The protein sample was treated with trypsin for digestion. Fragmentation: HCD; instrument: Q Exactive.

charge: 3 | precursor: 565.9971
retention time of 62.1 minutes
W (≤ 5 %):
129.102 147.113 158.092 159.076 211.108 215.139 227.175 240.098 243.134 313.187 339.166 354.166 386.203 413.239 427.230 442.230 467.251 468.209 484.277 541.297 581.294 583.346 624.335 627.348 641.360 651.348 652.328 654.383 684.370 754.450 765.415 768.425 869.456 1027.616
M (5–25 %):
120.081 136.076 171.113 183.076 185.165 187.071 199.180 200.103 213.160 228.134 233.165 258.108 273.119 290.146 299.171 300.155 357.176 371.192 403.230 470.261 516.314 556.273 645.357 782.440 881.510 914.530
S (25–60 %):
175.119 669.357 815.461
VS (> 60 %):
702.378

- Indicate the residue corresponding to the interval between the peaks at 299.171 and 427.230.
  Between the peaks lies a gap of 128.059, matching glutamine (Q), for which the residue mass is 128.059.

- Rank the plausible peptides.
  1. AQVQELIVLGELIDR (secure)

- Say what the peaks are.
  702.378 y6, 815.461 y7, 175.119 y1, 669.357 b6, 516.314 y4, 200.103 b2, 914.530 y8, 403.230 y3, 782.440 b7, 645.357 y5, 300.155 int. LGE, 556.273 b5, 185.165 int. IV-CO, 290.146 y2, 228.134 int. QV, 371.192 int. QEL, 357.176 int. VQE, 258.108 int. QE, 187.071 int. GE, 299.171 b3, 183.076 b2-NH3, 470.261 int. VQEL, 213.160 int. IV, 199.180 int. LI-CO, 273.119 y2-NH3, 171.113 int. LG, 881.510 b8, 652.328 b6-NH3, 765.415 b7-NH3, 641.360 a6, 1027.616 y9, 243.134 int. EL, 215.139 int. EL-CO, 427.230 b4, 413.239 int. LGEL, 227.175 int. LI, 158.092 y1-NH3, 339.166 int. VQE-H2O, 484.277 int. QELI, 684.370 y6-H2O, 754.450 a7, 627.348 y5-H2O, 651.348 b6-H2O, 386.203 y3-NH3, 240.098 int. QE-H2O, 159.076 int. GE-CO

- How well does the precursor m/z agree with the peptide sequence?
  Theory gives m/z 565.9928; the error is then +7.5 ppm.

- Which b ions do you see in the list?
  b2, b3, b4, b5, b6, b7 and b8.

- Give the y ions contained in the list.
  y1, y2, y3, y4, y5, y6, y7, y8 and y9.